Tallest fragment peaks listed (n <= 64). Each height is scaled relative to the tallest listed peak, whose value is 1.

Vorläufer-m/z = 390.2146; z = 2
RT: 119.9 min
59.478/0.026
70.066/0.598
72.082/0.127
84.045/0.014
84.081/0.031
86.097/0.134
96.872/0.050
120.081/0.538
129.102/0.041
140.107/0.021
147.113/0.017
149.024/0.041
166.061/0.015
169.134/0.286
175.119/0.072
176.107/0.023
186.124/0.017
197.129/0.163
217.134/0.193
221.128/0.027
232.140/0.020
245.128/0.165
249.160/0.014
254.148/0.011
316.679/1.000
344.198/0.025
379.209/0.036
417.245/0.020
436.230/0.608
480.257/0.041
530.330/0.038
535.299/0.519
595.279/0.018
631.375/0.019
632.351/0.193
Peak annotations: y1 +R (175.119); y2 +G (232.140); y3 +F (379.209); y4 +G (436.230); y5 +V (535.299); y6 +P (632.351); y6^2 (316.679); b2 +FP (245.128); b3 +V (344.198); a2 (217.134); int PV-CO (169.134); int PV (197.129); int PVG (254.148); Imm-P (70.066); Imm-V (72.082); Imm-F (120.081)
Best hit: FPVGFGR [0.99]
Calculated monoisotopic mass: 778.4126 Da | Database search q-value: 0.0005

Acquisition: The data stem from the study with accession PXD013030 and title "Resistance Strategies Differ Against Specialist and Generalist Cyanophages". The sample: organism: Synechococcus; treatment: cyanophage infection. The protease used was trypsin. Peptides were fragmented with HCD and the spectra were recorded on Q Exactive.